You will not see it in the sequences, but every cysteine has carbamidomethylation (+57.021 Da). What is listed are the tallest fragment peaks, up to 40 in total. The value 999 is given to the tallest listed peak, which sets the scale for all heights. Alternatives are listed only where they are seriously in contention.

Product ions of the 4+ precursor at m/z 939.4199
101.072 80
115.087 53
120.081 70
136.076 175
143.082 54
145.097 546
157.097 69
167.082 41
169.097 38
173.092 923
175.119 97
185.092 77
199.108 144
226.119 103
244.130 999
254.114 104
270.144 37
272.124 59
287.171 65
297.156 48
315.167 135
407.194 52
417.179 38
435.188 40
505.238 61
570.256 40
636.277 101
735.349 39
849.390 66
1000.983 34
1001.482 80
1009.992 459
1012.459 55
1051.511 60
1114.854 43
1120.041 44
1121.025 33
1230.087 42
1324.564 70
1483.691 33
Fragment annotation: no assignments
Top candidate: unidentified
Precursor neutral mass: 3753.650 Da

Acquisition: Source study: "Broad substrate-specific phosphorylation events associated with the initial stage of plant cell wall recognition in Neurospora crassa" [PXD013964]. The sample was sourced from Neurospora crassa. Instrument: Q Exactive.